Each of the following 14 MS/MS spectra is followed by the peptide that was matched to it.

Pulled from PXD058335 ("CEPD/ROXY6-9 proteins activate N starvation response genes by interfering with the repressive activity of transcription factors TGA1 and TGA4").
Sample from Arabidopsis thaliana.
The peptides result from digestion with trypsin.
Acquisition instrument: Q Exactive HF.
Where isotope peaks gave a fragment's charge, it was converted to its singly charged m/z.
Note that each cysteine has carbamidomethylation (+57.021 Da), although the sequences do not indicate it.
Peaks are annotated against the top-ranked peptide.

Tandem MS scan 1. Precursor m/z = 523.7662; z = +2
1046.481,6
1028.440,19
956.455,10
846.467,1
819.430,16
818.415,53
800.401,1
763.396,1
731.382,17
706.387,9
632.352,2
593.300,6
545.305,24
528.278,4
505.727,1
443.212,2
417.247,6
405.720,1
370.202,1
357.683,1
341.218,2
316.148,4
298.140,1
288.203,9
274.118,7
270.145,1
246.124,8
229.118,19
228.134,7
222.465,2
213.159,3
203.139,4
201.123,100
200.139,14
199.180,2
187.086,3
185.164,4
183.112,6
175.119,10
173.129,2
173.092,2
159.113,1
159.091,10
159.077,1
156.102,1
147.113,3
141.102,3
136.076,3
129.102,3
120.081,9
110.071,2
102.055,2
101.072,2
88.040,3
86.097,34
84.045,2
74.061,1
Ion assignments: a2+ at 201.12, y6+ at 818.42, imm. L/I at 86.10, y4+ at 545.31, b2+ at 229.12, y5+ at 731.38, imm. W at 159.09, y1+ at 175.12, y2+ at 288.20, internal SW-CO at 246.12, internal SW at 274.12, y3+ at 417.25, b3+ at 316.15, y4-NH3+ at 528.28, a1+ at 88.04, imm. E at 102.06, imm. Q at 101.07, imm. E-H2O at 84.05, y5-NH3++ at 357.68, b3-H2O+ at 298.14, y6-H2O+ at 800.40
Matches:
#1 DISWQELR 99%
Calculated mass: 1045.5193 Da
Precursor neutral mass: 1045.518 Da
Order not shown by the fragments: D1-I2

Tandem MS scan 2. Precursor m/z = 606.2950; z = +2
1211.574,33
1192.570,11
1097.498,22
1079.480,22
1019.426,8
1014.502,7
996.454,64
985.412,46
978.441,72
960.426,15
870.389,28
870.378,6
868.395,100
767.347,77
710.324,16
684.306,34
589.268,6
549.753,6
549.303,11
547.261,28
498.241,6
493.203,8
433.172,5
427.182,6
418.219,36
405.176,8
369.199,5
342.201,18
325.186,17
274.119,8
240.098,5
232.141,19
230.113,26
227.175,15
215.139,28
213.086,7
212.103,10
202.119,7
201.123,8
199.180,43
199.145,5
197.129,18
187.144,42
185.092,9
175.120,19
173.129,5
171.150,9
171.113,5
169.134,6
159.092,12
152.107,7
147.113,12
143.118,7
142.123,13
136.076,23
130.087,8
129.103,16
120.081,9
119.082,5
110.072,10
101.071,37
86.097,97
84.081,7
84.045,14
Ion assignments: imm. L/I at 86.10, y8+ at 985.41, a2+ at 199.18, y6+ at 684.31, parent+ at 1211.57, y7+ at 870.39, y1+ at 175.12, b3+ at 342.20, b2+ at 227.18, imm. E-H2O at 84.05, imm. W at 159.09, imm. H at 110.07, y4+ at 498.24, y9++ at 549.75, y7-NH3++ at 427.18, y3+ at 369.20
Matches:
#1 LLDWGEEGHR 98%
Calculated mass: 1210.5731 Da
Precursor neutral mass: 1210.575 Da
Order not shown by the fragments: G5-E6, G8-H9
Looks chimeric with: LTQTGYEWGR (2+, m/z 605.80): b2+ at 215.14, y2+ at 232.14, y3+ at 418.22, y4+ at 547.26, y5+ at 710.32, y6+ at 767.35, y7+ at 868.40, y8+ at 996.45, y9+ at 1097.50

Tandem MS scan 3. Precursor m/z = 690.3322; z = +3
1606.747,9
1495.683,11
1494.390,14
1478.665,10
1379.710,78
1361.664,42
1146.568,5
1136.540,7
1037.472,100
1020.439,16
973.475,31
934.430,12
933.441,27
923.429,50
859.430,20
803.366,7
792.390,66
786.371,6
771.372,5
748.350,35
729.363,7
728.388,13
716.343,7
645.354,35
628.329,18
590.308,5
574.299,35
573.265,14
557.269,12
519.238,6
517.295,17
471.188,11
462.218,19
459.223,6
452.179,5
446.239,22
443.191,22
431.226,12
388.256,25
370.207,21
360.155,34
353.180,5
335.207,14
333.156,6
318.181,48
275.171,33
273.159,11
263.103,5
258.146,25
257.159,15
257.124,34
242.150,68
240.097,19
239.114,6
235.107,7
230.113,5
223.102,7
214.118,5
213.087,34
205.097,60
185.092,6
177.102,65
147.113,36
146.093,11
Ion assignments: y8+ at 1037.47, internal LQ at 242.15, y6+ at 792.39, a2+ at 177.10, b2+ at 205.10, y7+ at 923.43, b3+ at 318.18, y1+ at 147.11, b5+ at 574.30, y5+ at 645.35, y12++ at 748.35, internal QQ at 257.12, internal PD at 213.09, internal PDF at 360.16, y2+ at 275.17, y8-CH4SO+ at 973.48, b8+ at 933.44, y3+ at 388.26, y2-NH3+ at 258.15, b4+ at 446.24, internal LQQ at 370.21, y7-CH4SO+ at 859.43, y7++ at 462.22, y5-NH3+ at 628.33, y4+ at 517.30, y8-NH3+ at 1020.44, y2-H2O+ at 257.16, internal PDFVN at 573.27, y6-CH4SO+ at 728.39, b5-NH3+ at 557.27, y12+ at 1495.68, y12-NH3+ at 1478.67, y13-NH3+ at 1606.75, y13-H2O++ at 803.37, y9+ at 1136.54, internal DF-CO at 235.11, b7+ at 786.37, internal PDFV at 459.22, internal PD-CO at 185.09, y8++ at 519.24, internal DF at 263.10, internal VN at 214.12, b10+ at 1146.57
Matches:
#1 GFLQQPDFVNMM[Oxidation]QEIQK 99%
Calculated mass: 2067.9758 Da
Precursor neutral mass: 2067.975 Da
Order not shown by the fragments: G1-F2, P6-D7

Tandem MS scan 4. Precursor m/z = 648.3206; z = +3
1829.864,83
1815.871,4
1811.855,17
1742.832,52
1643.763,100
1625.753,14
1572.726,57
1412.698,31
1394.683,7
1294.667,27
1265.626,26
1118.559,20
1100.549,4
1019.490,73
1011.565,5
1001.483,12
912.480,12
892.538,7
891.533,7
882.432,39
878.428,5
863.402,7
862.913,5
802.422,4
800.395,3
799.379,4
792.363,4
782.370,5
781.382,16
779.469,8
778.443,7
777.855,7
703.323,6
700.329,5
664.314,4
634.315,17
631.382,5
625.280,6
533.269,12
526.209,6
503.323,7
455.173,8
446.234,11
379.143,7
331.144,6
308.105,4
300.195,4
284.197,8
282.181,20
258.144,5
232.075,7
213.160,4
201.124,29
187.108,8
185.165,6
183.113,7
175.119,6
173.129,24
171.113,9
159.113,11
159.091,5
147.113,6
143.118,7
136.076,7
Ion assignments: y14+ at 1643.76, y16+ at 1829.86, y9+ at 1019.49, y13+ at 1572.73, y15+ at 1742.83, y8+ at 882.43, y12+ at 1412.70, b2+ at 201.12, y11+ at 1265.63, a2+ at 173.13, b3-H2O+ at 282.18, y10+ at 1118.56, y6+ at 634.32, y16-H2O+ at 1811.86, y7+ at 781.38, y14-H2O+ at 1625.75, y9-H2O+ at 1001.48, y5+ at 533.27, y4+ at 446.23, internal SV-CO at 159.11, internal VA at 171.11, internal CFF at 455.17, internal SV at 187.11, y15-NH3++ at 863.40, b2-H2O+ at 183.11, internal ACF at 379.14, internal VA-CO at 143.12, internal AC at 232.08, y13-H2O++ at 777.86, y12-H2O+ at 1394.68, internal VAC at 331.14, internal ACFF at 526.21, y1+ at 175.12, internal SVA at 258.14, y15-H2O++ at 862.91, internal CF at 308.11, y10-H2O+ at 1100.55, b3+ at 300.20
Matches:
#1 ISVACFFVHTFTSPSSR 99%
Calculated mass: 1941.9407 Da
Precursor neutral mass: 1941.940 Da
Order not shown by the fragments: P14-S16

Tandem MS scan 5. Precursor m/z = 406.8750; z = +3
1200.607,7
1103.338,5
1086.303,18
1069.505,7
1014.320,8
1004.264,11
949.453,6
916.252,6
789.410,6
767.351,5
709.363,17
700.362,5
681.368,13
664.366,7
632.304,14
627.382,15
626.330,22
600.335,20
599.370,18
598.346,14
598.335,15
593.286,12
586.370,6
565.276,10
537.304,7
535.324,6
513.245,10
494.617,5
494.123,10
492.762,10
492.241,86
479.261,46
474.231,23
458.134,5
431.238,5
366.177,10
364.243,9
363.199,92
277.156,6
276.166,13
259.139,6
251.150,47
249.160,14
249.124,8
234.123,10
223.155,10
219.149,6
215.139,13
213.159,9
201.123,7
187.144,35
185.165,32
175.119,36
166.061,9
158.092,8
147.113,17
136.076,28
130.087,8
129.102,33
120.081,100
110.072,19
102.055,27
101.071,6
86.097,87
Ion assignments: imm. F at 120.08, y3+ at 363.20, imm. L/I at 86.10, y4+ at 492.24, b2+ at 251.15, b4+ at 479.26, y1+ at 175.12, imm. E at 102.06, y4-H2O+ at 474.23, b5+ at 626.33, imm. H at 110.07, b6-H2O+ at 709.36, a5+ at 598.34, y2+ at 276.17, y5+ at 593.29, a2+ at 223.16, internal HLD at 366.18, internal HLDF at 513.25, y1-NH3+ at 158.09, internal FT at 249.12, y2-NH3+ at 259.14
Matches:
#1 LHLDFTESTR 99%
Calculated mass: 1217.6041 Da
Precursor neutral mass: 1217.603 Da
Order not shown by the fragments: L1-H2, L3-D4

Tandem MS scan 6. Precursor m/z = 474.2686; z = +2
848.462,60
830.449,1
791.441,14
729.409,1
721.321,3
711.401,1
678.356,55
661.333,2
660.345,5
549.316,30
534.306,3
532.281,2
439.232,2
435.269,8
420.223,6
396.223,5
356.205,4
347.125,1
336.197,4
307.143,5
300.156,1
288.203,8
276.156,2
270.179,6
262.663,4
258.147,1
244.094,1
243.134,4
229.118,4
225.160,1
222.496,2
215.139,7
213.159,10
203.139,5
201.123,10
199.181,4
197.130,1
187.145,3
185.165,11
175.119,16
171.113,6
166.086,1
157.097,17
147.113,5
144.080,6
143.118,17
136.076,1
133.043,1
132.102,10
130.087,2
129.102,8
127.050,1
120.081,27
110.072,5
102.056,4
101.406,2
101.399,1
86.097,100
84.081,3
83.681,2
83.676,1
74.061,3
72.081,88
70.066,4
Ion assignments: imm. L/I at 86.10, imm. V at 72.08, y7+ at 848.46, y5+ at 678.36, y4+ at 549.32, imm. F at 120.08, b2+ at 157.10, internal GI-CO at 143.12, y1+ at 175.12, y6+ at 791.44, a2+ at 129.10, y2+ at 288.20, y3+ at 435.27, internal IE-CO at 215.14, b3+ at 270.18, internal GI at 171.11, y6++ at 396.22, imm. E at 102.06, internal IE at 243.13, y5-NH3+ at 661.33, internal GIE at 300.16, y7-H2O+ at 830.45, internal EN at 244.09
Matches:
#1 VGIENFIR 99%
Calculated mass: 946.5236 Da
Precursor neutral mass: 946.523 Da
Order not shown by the fragments: none

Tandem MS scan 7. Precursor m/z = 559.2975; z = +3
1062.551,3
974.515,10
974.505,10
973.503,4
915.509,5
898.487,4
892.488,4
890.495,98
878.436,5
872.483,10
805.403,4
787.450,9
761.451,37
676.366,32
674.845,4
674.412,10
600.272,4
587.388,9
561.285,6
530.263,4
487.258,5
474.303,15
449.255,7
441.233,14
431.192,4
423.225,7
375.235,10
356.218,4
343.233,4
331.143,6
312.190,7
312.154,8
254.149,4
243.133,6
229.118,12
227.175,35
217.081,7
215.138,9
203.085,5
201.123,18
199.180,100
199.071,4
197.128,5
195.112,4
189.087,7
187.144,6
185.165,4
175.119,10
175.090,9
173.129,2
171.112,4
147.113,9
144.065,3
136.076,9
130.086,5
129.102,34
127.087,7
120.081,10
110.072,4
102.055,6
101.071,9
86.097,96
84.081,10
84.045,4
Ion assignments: imm. L/I at 86.10, a2+ at 201.12, b2+ at 229.12, imm. K-NH3 at 84.08, y8-NH3+ at 974.51, y1+ at 175.12, imm. E at 102.06, y7+ at 878.44, y8-H2O++ at 487.26, y8-H2O+ at 973.50, imm. E-H2O at 84.05, y12++ at 674.85, y9+ at 1062.55
Matches:
#1 VEVTNAAIESLDKMR 90%
Calculated mass: 1674.8611 Da
Precursor neutral mass: 1674.871 Da
Order not shown by the fragments: V1-E2, T4-A6, A7-I8, E9-M14

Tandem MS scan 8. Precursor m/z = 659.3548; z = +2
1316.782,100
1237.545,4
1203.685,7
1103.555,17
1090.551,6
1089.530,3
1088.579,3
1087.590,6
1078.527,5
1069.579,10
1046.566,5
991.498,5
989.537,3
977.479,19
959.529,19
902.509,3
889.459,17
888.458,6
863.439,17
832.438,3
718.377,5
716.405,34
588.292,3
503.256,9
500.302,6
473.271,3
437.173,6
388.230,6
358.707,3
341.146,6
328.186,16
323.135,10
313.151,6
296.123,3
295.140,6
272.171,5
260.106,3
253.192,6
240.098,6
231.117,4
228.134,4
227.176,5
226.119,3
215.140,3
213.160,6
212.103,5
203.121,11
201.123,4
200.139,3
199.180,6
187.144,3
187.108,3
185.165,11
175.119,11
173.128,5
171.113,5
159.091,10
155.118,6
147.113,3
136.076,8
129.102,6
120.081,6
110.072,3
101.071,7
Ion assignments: y6+ at 716.41, y9+ at 959.53, y1+ at 175.12, a2+ at 203.12, y10-H2O+ at 1069.58, imm. Q at 101.07, imm. F at 120.08, y10+ at 1087.59, y2+ at 272.17, b2+ at 231.12, y6++ at 358.71, y8+ at 902.51
Matches:
#1 VMQGSVPSFIPR 99%
Calculated mass: 1316.6911 Da
Precursor neutral mass: 1316.695 Da
Order not shown by the fragments: V1-M2, S5-V6, P7-I10

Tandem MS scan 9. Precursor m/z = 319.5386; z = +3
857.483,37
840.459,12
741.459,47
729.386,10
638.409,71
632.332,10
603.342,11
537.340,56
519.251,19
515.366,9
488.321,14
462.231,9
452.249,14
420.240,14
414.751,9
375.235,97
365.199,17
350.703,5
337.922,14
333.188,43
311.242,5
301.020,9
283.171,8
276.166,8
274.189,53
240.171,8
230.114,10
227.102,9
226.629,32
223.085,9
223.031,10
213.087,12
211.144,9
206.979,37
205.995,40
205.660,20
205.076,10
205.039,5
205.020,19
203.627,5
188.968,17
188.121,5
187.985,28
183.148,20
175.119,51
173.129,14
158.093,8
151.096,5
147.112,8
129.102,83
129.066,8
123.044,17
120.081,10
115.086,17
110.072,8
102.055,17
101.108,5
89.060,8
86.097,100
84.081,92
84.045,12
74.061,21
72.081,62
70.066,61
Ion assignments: imm. L/I at 86.10, y3+ at 375.24, imm. K-NH3 at 84.08, b2++ at 129.10, imm. V at 72.08, imm. P at 70.07, y2+ at 274.19, y1+ at 175.12, b4-NH3++ at 226.63, imm. T at 74.06, b4-NH3+ at 452.25, y4+ at 488.32, internal PD at 213.09, y5+ at 603.34, y7++ at 414.75, y1-NH3+ at 158.09, b2-NH3+ at 240.17, b5-NH3++ at 283.17, y6++ at 350.70, y3++ at 188.12, a1+ at 101.11
Matches:
#1 KKPDLTVR 90%
Calculated mass: 955.5815 Da
Precursor neutral mass: 955.594 Da
Order not shown by the fragments: none

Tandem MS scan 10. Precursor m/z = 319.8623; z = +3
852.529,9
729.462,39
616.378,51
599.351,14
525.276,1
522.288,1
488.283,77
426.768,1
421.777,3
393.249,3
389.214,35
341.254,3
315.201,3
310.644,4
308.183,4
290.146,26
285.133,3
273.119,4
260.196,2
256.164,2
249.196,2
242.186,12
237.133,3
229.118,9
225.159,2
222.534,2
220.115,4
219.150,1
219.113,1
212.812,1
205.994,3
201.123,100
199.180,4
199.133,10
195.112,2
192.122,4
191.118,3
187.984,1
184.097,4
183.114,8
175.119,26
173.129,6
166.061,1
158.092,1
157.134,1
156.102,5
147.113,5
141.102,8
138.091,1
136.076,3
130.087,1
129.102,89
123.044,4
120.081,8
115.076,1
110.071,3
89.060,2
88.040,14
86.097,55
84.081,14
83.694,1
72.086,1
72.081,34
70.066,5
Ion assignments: a2+ at 201.12, y4+ at 488.28, imm. L/I at 86.10, y5+ at 616.38, y6+ at 729.46, y3+ at 389.21, imm. V at 72.08, y2+ at 290.15, y1+ at 175.12, imm. K-NH3 at 84.08, y5-NH3+ at 599.35, a1+ at 88.04, internal LK at 242.19, b2+ at 229.12, y2-NH3+ at 273.12, y7++ at 421.78, internal LKV at 341.25, y3++ at 195.11, y1-NH3+ at 158.09
Matches:
#1 DLLKVVDR 99%
Calculated mass: 956.5655 Da
Precursor neutral mass: 956.565 Da
Order not shown by the fragments: none

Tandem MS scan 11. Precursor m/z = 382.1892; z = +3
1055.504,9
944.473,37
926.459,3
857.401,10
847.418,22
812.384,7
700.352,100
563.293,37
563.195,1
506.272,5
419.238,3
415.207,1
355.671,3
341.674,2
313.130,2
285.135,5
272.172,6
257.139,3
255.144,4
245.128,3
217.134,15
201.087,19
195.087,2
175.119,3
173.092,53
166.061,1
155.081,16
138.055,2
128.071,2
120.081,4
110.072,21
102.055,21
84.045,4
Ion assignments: y6+ at 700.35, a2+ at 173.09, y8+ at 944.47, y5+ at 563.29, y7+ at 847.42, imm. H at 110.07, imm. E at 102.06, b2+ at 201.09, y9-H2O+ at 1055.50, y2+ at 272.17, internal FH at 285.14, y4+ at 506.27, y2-NH3+ at 255.14, imm. F at 120.08, imm. E-H2O at 84.05, y8-H2O+ at 926.46, y4-NH3++ at 245.13, internal FH-CO at 257.14, y3+ at 419.24, y1+ at 175.12, y6-H2O++ at 341.67, internal HG at 195.09, y7-H2O++ at 415.21
Matches:
#1 AEPFHGSFPR 99%
Calculated mass: 1143.5461 Da
Precursor neutral mass: 1143.546 Da
Order not shown by the fragments: A1-E2

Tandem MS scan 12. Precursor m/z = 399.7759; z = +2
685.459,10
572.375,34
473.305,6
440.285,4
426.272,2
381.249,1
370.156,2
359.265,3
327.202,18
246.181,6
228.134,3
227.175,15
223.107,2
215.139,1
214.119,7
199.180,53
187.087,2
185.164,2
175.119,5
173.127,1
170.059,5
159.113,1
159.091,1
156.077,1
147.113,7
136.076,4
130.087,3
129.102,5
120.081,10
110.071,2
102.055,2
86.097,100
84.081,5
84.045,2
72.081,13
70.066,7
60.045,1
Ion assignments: imm. L/I at 86.10, a2+ at 199.18, y5+ at 572.38, internal LVN at 327.20, b2+ at 227.18, imm. V at 72.08, y6+ at 685.46, internal VN at 214.12, y1+ at 147.11, y4+ at 473.31, y2+ at 246.18, y1-H2O+ at 129.10, imm. K-NH3 at 84.08, b4+ at 440.29, y1-NH3+ at 130.09, y3+ at 359.27, internal NL at 228.13, internal VNLV at 426.27
Matches:
#1 LLVNLVK 98%
Calculated mass: 797.5375 Da
Precursor neutral mass: 797.537 Da
Order not shown by the fragments: none

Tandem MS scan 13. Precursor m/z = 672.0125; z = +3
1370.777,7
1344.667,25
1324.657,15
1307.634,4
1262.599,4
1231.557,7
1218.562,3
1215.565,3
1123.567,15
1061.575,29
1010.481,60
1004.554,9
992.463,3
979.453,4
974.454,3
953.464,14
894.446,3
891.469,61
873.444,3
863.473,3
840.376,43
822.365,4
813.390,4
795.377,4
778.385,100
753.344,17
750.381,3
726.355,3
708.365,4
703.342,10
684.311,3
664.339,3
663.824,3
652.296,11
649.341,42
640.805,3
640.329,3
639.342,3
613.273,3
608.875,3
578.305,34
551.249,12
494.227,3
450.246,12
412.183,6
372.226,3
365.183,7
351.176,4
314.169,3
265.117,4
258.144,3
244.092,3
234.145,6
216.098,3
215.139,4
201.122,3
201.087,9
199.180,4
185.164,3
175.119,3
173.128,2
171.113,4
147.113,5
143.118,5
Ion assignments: b8+ at 778.39, b9+ at 891.47, y10+ at 1010.48, y8+ at 840.38, b7+ at 649.34, b6+ at 578.31, b11+ at 1061.58, y7+ at 753.34, y11+ at 1123.57, y9+ at 953.46, y5+ at 551.25, b5+ at 450.25, y6+ at 652.30, b10+ at 1004.55, internal AE at 201.09, y3+ at 365.18, y2+ at 234.15, y8-NH3++ at 412.18, y1+ at 147.11, internal AV-CO at 143.12, b4+ at 351.18, y8-H2O+ at 822.37, internal AV at 171.11, y10-H2O+ at 992.46, internal AEL at 314.17, y4+ at 494.23, internal IS at 201.12, a9+ at 863.47, internal GIS at 258.14, internal IS-CO at 173.13
Matches:
#1 HAAAVQAELLGISTTGEMSK 99%
Calculated mass: 2013.0201 Da
Precursor neutral mass: 2013.016 Da
Order not shown by the fragments: H1-A4

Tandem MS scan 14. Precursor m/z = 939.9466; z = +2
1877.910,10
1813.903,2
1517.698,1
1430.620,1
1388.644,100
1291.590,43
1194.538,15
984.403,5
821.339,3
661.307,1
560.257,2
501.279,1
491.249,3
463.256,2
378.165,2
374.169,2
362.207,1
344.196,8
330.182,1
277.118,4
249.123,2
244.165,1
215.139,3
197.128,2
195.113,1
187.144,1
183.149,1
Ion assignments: y12+ at 1388.64, y11+ at 1291.59, y10+ at 1194.54, b3-H2O+ at 344.20, y8+ at 984.40, internal FE at 277.12, b4+ at 491.25, y7+ at 821.34, b2+ at 215.14, internal TF at 249.12, internal FEP at 374.17, y5+ at 560.26, a4+ at 463.26, b2-H2O+ at 197.13, internal TFE at 378.17, y13+ at 1517.70, internal PP at 195.11, y6+ at 661.31, b3+ at 362.21, a2+ at 187.14
Matches:
#1 LTFEPPPIYCTPCGAR 99%
Calculated mass: 1877.8804 Da
Precursor neutral mass: 1877.879 Da
Order not shown by the fragments: L1-T2, P7-I8, P12-R16